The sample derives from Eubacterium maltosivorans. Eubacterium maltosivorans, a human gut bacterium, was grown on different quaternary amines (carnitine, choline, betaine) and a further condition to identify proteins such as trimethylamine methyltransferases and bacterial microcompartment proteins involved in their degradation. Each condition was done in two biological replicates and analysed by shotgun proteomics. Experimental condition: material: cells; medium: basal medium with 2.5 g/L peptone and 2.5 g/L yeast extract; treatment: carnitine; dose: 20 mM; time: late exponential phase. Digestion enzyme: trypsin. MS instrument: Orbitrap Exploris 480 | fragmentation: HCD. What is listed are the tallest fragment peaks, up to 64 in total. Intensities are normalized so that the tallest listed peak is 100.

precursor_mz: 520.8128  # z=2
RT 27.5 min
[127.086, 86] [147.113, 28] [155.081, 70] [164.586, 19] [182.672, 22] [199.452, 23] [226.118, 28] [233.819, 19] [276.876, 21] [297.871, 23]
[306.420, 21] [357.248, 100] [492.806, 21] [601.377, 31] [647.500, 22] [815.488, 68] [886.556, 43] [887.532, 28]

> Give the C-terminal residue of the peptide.
Lysine [K].

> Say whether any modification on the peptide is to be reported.
None.

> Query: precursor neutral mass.
Multiplying (m/z − 1.00728) by 2 gives a neutral mass of 1039.611 Da.

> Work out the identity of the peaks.
y1 147.113
y3 357.248
y5 601.377
y8 886.556
b2 155.081
b3 226.118
a2 127.086

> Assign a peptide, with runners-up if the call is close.
* GPATIMLPLK, probability 0.99

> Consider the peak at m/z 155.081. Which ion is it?
m/z 155.081, ion b2, the first 2 residues (GP), charge 1+.

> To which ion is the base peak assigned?
The peak at m/z 357.248 belongs to y3, i.e. the last 3 residues (PLK), charge 1+.

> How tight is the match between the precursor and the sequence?
The expected m/z is 520.8123, making the error +1.0 ppm.